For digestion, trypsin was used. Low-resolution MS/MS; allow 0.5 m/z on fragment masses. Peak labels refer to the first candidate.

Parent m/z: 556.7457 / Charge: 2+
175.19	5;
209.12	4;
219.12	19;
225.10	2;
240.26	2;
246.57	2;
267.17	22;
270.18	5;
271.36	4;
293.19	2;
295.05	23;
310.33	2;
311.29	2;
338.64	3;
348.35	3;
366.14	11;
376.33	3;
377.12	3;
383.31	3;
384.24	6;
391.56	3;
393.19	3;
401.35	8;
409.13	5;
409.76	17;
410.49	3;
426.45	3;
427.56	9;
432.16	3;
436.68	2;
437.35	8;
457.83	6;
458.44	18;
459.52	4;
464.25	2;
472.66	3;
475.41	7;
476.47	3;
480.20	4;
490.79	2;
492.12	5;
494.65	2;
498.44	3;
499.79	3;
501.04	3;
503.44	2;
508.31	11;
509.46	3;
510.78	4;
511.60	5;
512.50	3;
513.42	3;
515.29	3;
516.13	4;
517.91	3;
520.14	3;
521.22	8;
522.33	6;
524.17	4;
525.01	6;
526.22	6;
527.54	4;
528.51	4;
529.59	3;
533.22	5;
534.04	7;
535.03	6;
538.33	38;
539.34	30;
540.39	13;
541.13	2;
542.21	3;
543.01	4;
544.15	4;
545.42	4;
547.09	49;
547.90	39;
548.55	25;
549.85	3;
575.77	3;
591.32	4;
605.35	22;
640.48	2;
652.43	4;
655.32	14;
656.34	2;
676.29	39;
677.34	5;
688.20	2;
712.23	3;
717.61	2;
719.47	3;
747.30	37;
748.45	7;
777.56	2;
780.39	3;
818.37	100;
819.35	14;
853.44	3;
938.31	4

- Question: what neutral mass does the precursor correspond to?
  Applying (m/z − 1.00728) × 2 yields 1111.477 Da.

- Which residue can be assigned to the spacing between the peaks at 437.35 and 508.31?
  A difference of 70.96 is observed; it matches alanine (A), residue mass 71.04.

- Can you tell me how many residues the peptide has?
  It contains 10 residues.

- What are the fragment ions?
  y1 +R 175.19; y3 +PE 401.35; y4 +G 458.44; y5 +M(+15.99) 605.35; y6 +A 676.29; y7 +A 747.30; y8 +A 818.37; y8++ 409.76; b2 +YM 295.05; b3 +A 366.14; b4 +A 437.35; b5 +A 508.31; b6 +M(+15.99) 655.32; a2 267.17; y4 M+1 459.52; b5 M+1 509.46; b6 M+1 656.34; y6 M+1 677.34; y7 M+1 748.45; y8 M+1 819.35

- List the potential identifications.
  - YMAAAM(+15.99)GPER (confidence 0.99)

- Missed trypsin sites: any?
  Zero missed sites.

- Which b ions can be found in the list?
  b2, b3, b4, b5 and b6.

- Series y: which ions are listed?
  y1, y3, y4, y5, y6, y7 and y8.